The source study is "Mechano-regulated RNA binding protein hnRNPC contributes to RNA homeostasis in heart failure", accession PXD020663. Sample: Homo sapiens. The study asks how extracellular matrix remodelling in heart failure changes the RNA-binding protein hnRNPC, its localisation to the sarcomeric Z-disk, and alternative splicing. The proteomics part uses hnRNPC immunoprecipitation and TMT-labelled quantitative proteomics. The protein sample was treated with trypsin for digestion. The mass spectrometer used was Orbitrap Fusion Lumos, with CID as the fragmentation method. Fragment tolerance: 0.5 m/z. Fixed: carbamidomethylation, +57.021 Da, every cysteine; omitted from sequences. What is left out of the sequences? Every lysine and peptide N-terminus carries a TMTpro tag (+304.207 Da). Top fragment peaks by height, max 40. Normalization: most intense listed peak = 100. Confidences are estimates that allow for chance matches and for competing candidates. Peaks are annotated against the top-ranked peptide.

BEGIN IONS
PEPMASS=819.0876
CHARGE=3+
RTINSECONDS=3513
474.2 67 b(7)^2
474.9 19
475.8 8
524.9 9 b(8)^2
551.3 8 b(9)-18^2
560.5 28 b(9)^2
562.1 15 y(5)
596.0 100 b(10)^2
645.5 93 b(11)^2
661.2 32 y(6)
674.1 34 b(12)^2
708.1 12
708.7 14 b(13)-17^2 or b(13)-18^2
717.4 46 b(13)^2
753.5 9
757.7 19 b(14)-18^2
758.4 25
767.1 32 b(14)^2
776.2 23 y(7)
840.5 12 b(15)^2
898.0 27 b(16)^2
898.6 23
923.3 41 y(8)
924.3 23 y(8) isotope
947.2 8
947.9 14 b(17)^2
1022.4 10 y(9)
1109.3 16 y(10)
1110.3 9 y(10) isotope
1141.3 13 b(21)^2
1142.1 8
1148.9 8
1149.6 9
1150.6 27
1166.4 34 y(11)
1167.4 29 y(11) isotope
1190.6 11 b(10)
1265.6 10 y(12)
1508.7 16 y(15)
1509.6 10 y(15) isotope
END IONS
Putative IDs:
* RGTGGVDTAAVGSVFDVSNADR (99%)
Mods: only the fixed ones | Formula: C96[13C]7H168N30[15N]2O37 | Calculated mass: 2454.2424 Da | Mass error: -0.6 ppm | Residues the ladder does not order: R1-D7, S18-D21